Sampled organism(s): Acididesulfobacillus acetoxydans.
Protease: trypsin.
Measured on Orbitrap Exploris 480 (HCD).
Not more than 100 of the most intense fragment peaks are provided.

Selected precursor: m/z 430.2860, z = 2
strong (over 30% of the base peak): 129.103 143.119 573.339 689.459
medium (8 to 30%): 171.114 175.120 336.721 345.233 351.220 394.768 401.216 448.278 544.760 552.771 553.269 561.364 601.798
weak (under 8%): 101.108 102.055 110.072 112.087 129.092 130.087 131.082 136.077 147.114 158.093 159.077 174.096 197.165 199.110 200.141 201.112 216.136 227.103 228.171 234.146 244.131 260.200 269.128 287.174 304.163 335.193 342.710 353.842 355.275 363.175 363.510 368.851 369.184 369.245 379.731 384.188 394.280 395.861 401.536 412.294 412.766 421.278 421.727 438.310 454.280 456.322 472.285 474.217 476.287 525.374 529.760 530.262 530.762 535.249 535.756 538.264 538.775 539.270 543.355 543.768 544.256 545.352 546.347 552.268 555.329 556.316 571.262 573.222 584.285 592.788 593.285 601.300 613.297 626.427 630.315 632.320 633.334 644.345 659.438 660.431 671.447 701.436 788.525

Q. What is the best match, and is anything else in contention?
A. AVKLLTSK [very high, 99%]

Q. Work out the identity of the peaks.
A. 147.11 y1; 234.15 y2; 335.19 y3; 448.28 y4; 561.36 y5; 689.46 y6; 345.23 y6 2+; 788.53 y7; 394.77 y7 2+; 171.11 b2; 412.29 b4; 525.37 b5; 626.43 b6; 129.10 y1-H2O; 130.09 y1-NH3; 216.14 y2-H2O; 543.36 y5-H2O; 671.45 y6-H2O; 336.72 y6-NH3 2+; 394.28 b4-H2O; 143.12 a2; 421.28 precursor-H2O 2+; 456.32 int KLLT; 101.11 immonium K

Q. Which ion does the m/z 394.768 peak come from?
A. You are looking at y7 2+ at m/z 394.768, which corresponds to the last 7 residues (VKLLTSK), charge 2+.